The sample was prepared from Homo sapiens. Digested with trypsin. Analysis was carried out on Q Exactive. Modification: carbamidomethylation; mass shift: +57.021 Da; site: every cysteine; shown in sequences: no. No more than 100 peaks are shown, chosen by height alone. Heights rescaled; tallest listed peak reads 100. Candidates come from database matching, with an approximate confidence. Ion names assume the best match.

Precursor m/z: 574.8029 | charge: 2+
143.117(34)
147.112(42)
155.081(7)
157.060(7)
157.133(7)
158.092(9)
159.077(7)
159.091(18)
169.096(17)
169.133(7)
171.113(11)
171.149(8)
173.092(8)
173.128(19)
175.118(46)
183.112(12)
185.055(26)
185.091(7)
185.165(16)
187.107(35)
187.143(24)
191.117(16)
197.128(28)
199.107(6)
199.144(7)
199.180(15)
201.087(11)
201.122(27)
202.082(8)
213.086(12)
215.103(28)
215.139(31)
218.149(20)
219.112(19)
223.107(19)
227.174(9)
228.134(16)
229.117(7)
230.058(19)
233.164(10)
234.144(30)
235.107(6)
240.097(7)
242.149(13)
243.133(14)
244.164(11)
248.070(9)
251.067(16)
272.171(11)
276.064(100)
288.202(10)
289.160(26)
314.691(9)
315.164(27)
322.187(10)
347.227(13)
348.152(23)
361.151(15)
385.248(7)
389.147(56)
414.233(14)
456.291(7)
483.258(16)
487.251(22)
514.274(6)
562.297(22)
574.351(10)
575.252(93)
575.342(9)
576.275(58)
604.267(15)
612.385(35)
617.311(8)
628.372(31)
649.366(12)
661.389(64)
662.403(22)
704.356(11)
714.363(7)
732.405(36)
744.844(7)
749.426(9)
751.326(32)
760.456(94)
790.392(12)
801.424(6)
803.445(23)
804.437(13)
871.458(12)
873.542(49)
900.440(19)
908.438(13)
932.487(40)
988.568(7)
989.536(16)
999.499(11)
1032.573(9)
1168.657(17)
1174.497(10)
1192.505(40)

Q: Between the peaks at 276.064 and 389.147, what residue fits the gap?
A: Measured gap 113.083 versus residue mass 113.084: a match to leucine or isoleucine (L/I).

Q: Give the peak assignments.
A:
147.112: y1 +K
234.144: y2 +S
347.227: y3 +I
661.389: y6 +SNL
760.456: y7 +V
873.542: y8 +I
988.568: y9 +D
276.064: b2 +CD
389.147: b3 +I
322.187: y6-H2O++
248.070: a2
361.151: a3
315.164: internal SNL
414.233: internal IVSN

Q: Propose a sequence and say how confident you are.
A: CDIVSNLISK - almost certain

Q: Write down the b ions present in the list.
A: b2 and b3.

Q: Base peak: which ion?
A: m/z 276.064: b2, the first 2 residues (CD), charge 1+.

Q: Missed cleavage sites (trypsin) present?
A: There are none.